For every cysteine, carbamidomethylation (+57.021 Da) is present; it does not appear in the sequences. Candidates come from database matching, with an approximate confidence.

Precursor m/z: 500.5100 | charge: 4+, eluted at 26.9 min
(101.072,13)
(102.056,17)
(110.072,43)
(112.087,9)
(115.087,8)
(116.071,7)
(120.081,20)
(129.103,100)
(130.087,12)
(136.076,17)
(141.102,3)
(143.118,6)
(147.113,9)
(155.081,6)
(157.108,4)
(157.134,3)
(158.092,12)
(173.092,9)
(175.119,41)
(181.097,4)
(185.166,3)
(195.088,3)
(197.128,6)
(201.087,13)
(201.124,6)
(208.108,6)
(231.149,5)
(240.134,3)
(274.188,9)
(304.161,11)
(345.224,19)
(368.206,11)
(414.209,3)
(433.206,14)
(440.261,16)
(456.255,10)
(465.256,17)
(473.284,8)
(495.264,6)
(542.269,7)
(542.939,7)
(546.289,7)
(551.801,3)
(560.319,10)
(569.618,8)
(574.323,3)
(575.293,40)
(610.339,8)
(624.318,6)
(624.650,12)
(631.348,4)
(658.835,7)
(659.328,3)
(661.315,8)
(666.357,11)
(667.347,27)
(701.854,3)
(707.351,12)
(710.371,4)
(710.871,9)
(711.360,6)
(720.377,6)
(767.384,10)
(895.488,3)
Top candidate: KFPGRPEEEYRHQLGR (prob. 98%)
Chemical formula: C88H135N29O25; Protein: ATP-binding cassette sub-family F member 3 (ABCF3, Q9NUQ8); Location: 581-596; Species: Homo sapiens; Measured neutral mass: 1998.011 Da; Stretches of unproven order: G4-R5, P6-E9, Y10-R11, L14-G15
Fragment matches: 101.072 = Imm-Q, 102.056 = Imm-E, 110.072 = Imm-H, 112.087 = Imm-R-NH3, 120.081 = Imm-F, 136.076 = Imm-Y, 157.108 = y1-H2O, 158.092 = y1-NH3, 175.119 = y1, 345.224 = y3, 456.255 = y4-NH3, 465.256 = y7^2+, 473.284 = y4, 542.939 = y13^3+, 575.293 = y14^3+, 610.339 = y5, 624.318 = y15^3+, 624.650 = y15^3+ isotope, 707.351 = y11^2+

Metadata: Sampled organism(s): Homo sapiens. The enzyme used for digestion was trypsin. Acquired with HCD fragmentation.